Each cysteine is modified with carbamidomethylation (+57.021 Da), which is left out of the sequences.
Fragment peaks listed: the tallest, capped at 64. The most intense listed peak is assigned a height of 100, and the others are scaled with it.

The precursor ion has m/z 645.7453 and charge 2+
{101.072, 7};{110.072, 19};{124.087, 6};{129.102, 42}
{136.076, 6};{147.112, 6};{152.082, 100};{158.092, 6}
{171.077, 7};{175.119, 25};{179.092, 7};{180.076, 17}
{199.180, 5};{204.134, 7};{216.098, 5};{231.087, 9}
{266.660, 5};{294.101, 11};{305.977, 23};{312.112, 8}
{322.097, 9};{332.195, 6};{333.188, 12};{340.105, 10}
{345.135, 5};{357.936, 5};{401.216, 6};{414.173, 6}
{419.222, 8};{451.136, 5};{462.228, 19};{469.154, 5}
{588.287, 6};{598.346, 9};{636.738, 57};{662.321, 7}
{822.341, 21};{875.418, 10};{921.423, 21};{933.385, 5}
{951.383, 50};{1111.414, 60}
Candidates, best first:
* [+42.0106]-HCECAEEGTR, 90%
Formula: C48H75N17O21S2
Monoisotopic mass: 1289.4765 Da
Error: -0.3 ppm
Backbone bonds with an ion: 6 of 9
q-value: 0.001
Source protein: Cullin-associated NEDD8-dissociated protein 1 (CAND1, Q86VP6)
Protein positions: 939-948
Organism: Homo sapiens
Peak labels:
152.082  a1+
1111.414  y9+
636.738  precursor-H2O++
951.383  y8+
175.119  y1+
822.341  y7+
110.072  immonium H
462.228  y4+
180.076  b1+
333.188  y3+
340.105  b2+
322.097  b2-H2O+
312.112  a2+
158.092  y1-NH3+
469.154  b3+
451.136  b3-H2O+

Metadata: Sample source (organism): Homo sapiens. Protein cleavage by trypsin. Acquired on Q Exactive HF.